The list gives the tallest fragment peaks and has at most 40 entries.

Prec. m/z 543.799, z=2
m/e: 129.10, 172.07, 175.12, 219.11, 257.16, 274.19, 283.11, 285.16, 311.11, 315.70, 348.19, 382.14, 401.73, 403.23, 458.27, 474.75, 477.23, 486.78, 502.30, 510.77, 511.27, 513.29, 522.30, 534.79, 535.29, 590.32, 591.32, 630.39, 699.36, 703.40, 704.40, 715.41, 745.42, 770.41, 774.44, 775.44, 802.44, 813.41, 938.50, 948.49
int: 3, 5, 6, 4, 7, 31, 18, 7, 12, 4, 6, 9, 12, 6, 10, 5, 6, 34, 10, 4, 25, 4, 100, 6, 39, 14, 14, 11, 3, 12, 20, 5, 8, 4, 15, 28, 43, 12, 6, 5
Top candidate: [Carbamyl]-AGLGDKVEVR
Conf.: 85%
Other possibilities: another sequence or form, 15%
PTMs: carbamylation on the N-terminus
Theoretical neutral mass: 1085.5829 Da
Matched intensity: 44%
Bonds covered: 9 of 9
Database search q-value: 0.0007
Species: Dehalococcoides mccartyi
Neutral mass: 1085.583 Da
Order taken from the database: none
Labelled peaks:
- y1, 175.12
- y2, 274.19
- y3, 403.23
- y4, 502.30
- y5, 630.39
- y5^2, 315.70
- y6, 745.42
- y7, 802.44
- y7^2, 401.73
- y8^2, 458.27
- y9^2, 486.78
- b2, 172.07
- b3, 285.16
- b8, 813.41
- a3, 257.16
- p-18^2, 534.79
- p-17^2, 535.29

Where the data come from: The sample comes from Dehalococcoides mccartyi CBDB1. Urea lysis with freeze/thaw and sonication, DTT/IAA, trypsin digestion, C18 desalting; acetyl-lysine peptides enriched with PTMScan antibody beads; nanoLC C18 100 min gradient, Orbitrap Fusion or Q Exactive HF, HCD data-dependent acquisition. The sample: strain: CBDB1; material: cells; medium: carbonate-buffered synthetic medium with acetate, hydrogen and 1,2,3-trichlorobenzene. Digested with trypsin.